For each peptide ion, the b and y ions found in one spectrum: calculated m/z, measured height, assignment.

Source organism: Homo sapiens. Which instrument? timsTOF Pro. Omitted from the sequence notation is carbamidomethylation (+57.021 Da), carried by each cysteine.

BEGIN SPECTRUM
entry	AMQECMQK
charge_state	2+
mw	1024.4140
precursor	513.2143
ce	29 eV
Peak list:
mz 275.1714 | int 58 | id y2
mz 406.2119 | int 19 | id y3
mz 566.2425 | int 41 | id y4
mz 620.2167 | int 34 | id b5
mz 695.2851 | int 46 | id y5
mz 823.3437 | int 100 | id y6
mz 954.3842 | int 14 | id y7
END SPECTRUM

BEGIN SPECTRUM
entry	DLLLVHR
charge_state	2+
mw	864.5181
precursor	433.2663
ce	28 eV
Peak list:
mz 312.1779 | int 13 | id y2
mz 342.2024 | int 31 | id b3
mz 411.2463 | int 100 | id y3
mz 455.2864 | int 33 | id b4
mz 524.3303 | int 82 | id y4
mz 637.4144 | int 96 | id y5
mz 750.4985 | int 17 | id y6
END SPECTRUM

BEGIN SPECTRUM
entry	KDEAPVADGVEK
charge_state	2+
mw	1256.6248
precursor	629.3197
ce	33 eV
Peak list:
mz 276.1554 | int 50 | id y2
mz 432.2453 | int 52 | id y4
mz 444.2089 | int 81 | id b4
mz 541.2617 | int 50 | id b5
mz 618.3093 | int 100 | id y6
mz 640.3301 | int 45 | id b6
mz 814.4305 | int 54 | id y8
mz 826.3941 | int 27 | id b8
mz 883.4156 | int 31 | id b9
mz 885.4677 | int 34 | id y9
mz 1014.5102 | int 49 | id y10
mz 1129.5371 | int 40 | id y11
END SPECTRUM

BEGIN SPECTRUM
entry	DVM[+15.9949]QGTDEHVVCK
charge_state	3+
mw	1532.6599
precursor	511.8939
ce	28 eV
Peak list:
mz 307.1435 | int 83 | id y2
mz 406.2119 | int 90 | id y3
mz 505.2803 | int 42 | id y4
mz 614.2692 | int 90 | id b11^2+
mz 642.3392 | int 49 | id y5
mz 660.2896 | int 80 | id y11^2+
mz 886.4088 | int 41 | id y7
mz 987.4564 | int 58 | id y8
mz 1044.4779 | int 100 | id y9
END SPECTRUM

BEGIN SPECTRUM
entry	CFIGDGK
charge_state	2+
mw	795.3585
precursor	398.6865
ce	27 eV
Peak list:
mz 204.1343 | int 100 | id y2
mz 308.1064 | int 63 | id b2
mz 319.1612 | int 49 | id y3
mz 376.1827 | int 38 | id y4
mz 489.2668 | int 41 | id y5
mz 593.2388 | int 32 | id b5
mz 636.3351 | int 23 | id y6
END SPECTRUM

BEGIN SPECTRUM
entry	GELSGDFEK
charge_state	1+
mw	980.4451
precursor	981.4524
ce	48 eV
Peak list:
mz 300.1554 | int 93 | id b3
mz 423.2238 | int 87 | id y3
mz 538.2507 | int 100 | id y4
mz 559.2358 | int 34 | id b6
mz 595.2722 | int 68 | id y5
mz 682.3043 | int 45 | id y6
mz 706.3043 | int 56 | id b7
mz 795.3883 | int 53 | id y7
mz 835.3469 | int 32 | id b8
END SPECTRUM

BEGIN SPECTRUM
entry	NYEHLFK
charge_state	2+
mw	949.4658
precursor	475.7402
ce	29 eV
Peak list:
mz 407.2653 | int 42 | id y3
mz 544.2150 | int 48 | id b4
mz 544.3242 | int 79 | id y4
mz 673.3668 | int 86 | id y5
mz 804.3675 | int 31 | id b6
mz 836.4301 | int 100 | id y6
END SPECTRUM

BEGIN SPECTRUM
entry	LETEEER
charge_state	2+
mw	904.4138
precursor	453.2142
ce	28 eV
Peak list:
mz 304.1616 | int 29 | id y2
mz 433.2041 | int 40 | id y3
mz 562.2467 | int 41 | id y4
mz 663.2944 | int 68 | id y5
mz 731.3094 | int 45 | id b6
mz 792.3370 | int 100 | id y6
END SPECTRUM

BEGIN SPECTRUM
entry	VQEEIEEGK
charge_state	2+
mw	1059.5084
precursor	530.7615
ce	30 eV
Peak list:
mz 333.1768 | int 91 | id y3
mz 357.1768 | int 64 | id b3
mz 462.2195 | int 70 | id y4
mz 704.3461 | int 63 | id y6
mz 833.3887 | int 100 | id y7
mz 961.4473 | int 12 | id y8
END SPECTRUM

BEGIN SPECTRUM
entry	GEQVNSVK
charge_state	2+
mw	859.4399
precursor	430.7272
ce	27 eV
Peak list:
mz 246.1812 | int 46 | id y2
mz 315.1299 | int 38 | id b3
mz 333.2133 | int 52 | id y3
mz 414.1983 | int 24 | id b4
mz 447.2562 | int 25 | id y4
mz 546.3246 | int 100 | id y5
mz 674.3832 | int 30 | id y6
END SPECTRUM

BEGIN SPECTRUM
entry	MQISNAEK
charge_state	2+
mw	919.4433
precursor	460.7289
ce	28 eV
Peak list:
mz 260.1064 | int 28 | id b2
mz 461.2354 | int 28 | id y4
mz 548.2675 | int 100 | id y5
mz 645.3025 | int 37 | id b6
mz 661.3515 | int 100 | id y6
mz 789.4101 | int 34 | id y7
END SPECTRUM

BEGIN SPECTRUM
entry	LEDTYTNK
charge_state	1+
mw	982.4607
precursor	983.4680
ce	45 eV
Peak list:
mz 261.1557 | int 100 | id y2
mz 622.2719 | int 80 | id b5
mz 626.3144 | int 76 | id y5
mz 723.3196 | int 39 | id b6
mz 741.3414 | int 69 | id y6
END SPECTRUM

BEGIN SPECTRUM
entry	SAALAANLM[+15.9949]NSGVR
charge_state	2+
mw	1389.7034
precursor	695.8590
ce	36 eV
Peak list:
mz 331.2088 | int 42 | id y3
mz 343.1976 | int 51 | id b4
mz 414.2347 | int 100 | id b5
mz 418.2408 | int 42 | id y4
mz 532.2838 | int 66 | id y5
mz 679.3192 | int 38 | id y6
mz 906.4462 | int 32 | id y8
mz 977.4833 | int 28 | id y9
mz 1048.5204 | int 49 | id y10
END SPECTRUM